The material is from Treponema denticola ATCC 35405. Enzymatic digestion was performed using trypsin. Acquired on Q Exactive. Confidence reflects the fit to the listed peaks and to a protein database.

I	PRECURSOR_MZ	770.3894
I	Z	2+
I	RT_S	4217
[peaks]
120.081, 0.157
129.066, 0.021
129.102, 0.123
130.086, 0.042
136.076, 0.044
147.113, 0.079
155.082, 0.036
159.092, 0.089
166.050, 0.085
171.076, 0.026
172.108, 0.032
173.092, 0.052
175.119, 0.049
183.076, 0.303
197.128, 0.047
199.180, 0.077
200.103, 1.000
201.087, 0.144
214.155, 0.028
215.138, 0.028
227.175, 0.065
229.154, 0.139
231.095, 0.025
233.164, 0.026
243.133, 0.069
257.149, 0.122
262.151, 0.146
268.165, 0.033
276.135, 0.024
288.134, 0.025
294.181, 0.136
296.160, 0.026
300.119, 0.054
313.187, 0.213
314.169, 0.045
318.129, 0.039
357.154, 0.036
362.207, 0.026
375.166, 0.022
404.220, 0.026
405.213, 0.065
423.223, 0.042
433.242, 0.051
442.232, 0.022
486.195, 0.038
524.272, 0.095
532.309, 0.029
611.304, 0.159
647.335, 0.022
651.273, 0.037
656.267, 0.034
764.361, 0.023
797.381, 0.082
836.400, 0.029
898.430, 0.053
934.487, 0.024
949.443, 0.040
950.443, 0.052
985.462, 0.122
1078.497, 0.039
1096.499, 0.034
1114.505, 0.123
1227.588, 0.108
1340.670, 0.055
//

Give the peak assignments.
120.081 immonium F
129.102 y1-H2O
130.086 y1-NH3
147.113 y1
159.092 immonium W
172.108 a2
183.076 b2-NH3
199.180 int(IL-CO)
200.103 b2
215.138 int(LE-CO)
227.175 int(IL)
243.133 int(LE)
288.134 int(TW)
294.181 y2
296.160 b3-NH3
300.119 int(EST-H2O)
313.187 b3
318.129 int(EST)
357.154 int(STW-H2O)
375.166 int(STW)
405.213 y3-H2O
423.223 y3
524.272 y4
611.304 y5
797.381 y6
898.430 y7
985.462 y8
1096.499 y9-H2O
1114.505 y9
1227.588 y10
1340.670 y11

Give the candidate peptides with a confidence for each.
AQILESTWSTEFK
Estimated probability: 99%

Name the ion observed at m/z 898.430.
The peak at m/z 898.430 belongs to y7, i.e. the last 7 residues (TWSTEFK), charge 1+.